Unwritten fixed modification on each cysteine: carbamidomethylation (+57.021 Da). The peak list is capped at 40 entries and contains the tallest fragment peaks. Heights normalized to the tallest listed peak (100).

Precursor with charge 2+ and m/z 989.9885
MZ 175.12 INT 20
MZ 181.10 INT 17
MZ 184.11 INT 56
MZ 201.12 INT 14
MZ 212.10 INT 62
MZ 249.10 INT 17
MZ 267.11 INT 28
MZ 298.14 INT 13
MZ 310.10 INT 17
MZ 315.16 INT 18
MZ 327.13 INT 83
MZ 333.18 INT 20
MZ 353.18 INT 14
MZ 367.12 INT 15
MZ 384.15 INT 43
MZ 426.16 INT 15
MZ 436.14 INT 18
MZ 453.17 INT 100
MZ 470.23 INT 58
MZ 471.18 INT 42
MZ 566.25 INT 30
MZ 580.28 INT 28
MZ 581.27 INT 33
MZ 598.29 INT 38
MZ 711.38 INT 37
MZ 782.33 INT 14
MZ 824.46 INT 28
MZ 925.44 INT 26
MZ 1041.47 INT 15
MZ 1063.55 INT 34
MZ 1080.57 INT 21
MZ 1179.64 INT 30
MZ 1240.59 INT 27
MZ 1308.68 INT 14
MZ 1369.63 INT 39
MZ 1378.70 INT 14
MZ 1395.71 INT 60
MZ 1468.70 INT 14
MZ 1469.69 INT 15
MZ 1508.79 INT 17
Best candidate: (+26.02)-NADGSISEVQQLIQHEGK
Estimated confidence: 0.85
Mods: an acetaldehyde adduct on the N-terminus | Monoisotopic mass: 1977.9756 Da | Explained intensity: 81% | Backbone bonds with an ion: 13 of 17 | Organism: Flavobacterium johnsoniae | Measured neutral mass: 1977.962 Da | Order taken from the database: N1-A2, E16-K18
Interpreted peaks: 184.11 a2, 201.12 internal-SI, 212.10 b2, 249.10 internal-HE-H2O, 267.11 internal-HE, 310.10 b3-NH3, 315.16 y3-H2O, 327.13 b3, 333.18 y3, 367.12 b4-NH3, 384.15 b4, 453.17 b5-H2O, 470.23 y4, 471.18 b5, 566.25 b6-H2O, 580.28 y5-H2O, 581.27 y5-NH3, 598.29 y5, 711.38 y6, 782.33 b8-H2O, 824.46 y7, 1063.55 y9-NH3, 1080.57 y9, 1179.64 y10, 1308.68 y11, 1378.70 y12-NH3, 1395.71 y12, 1508.79 y13

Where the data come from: Organism(s): Flavobacterium johnsoniae UW101. Digested with trypsin. The mass spectrometer used for acquisition was Orbitrap Fusion Lumos.